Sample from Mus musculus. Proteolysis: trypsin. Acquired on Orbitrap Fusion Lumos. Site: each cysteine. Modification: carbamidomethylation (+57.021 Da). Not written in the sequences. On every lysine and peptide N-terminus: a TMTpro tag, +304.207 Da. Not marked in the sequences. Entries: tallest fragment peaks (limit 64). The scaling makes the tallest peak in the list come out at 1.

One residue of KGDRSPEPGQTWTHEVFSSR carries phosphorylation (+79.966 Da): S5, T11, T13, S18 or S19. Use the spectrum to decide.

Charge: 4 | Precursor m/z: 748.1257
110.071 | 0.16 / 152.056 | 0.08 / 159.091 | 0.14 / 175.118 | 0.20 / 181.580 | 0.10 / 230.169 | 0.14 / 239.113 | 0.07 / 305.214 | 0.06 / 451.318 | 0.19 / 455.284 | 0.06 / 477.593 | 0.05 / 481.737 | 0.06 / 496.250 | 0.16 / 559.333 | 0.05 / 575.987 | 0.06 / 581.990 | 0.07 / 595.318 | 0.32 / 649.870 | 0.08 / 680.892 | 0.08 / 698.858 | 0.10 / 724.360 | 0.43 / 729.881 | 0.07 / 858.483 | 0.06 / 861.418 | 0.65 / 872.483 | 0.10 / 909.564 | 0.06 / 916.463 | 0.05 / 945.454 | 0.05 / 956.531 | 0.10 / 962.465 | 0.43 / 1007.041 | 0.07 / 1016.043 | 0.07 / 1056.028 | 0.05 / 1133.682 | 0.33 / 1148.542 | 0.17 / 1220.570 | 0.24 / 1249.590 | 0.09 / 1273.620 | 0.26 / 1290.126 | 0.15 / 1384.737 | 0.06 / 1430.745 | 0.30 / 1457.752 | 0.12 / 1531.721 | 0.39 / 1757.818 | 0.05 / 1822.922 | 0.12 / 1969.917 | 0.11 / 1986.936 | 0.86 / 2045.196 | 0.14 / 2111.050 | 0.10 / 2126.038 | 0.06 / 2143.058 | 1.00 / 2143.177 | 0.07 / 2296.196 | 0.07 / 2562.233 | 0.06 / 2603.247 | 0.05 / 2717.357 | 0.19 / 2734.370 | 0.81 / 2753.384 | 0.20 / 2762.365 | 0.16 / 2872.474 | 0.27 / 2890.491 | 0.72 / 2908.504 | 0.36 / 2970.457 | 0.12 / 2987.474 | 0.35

When tested against b7(2+) at 729.881, y10 at 1249.590 and y13 at 1531.721, the placement at S5 holds and the placement at T11 does not. The observation of y8 at 962.465, y9 at 1148.542 and y13 at 1531.721 is consistent with S5 and inconsistent with T13. A modification at S5 accounts for y6 at 724.360, y7 at 861.418 and y8 at 962.465, whereas one at S18 does not. The modification is assigned to S5: KGDRS(+79.97)PEPGQTWTHEVFSSR.

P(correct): 99%
Matched peaks: 110.071 [immonium H], 159.091 [immonium W], 175.118 [y1], 305.214 [whole tag], 455.284 [b3(2+)], 481.737 [y8(2+)], 496.250 [y4], 595.318 [y5], 680.892 [b7-H3PO4(2+)], 724.360 [y6], 729.881 [b7(2+)], 861.418 [y7], 872.483 [b11-H3PO4(2+)], 909.564 [b3], 962.465 [y8], 1016.043 [b13-H3PO4(2+)], 1056.028 [b13-H2O(2+)], 1148.542 [y9], 1249.590 [y10], 1531.721 [y13], 1757.818 [y15], 2111.050 [b13-H2O]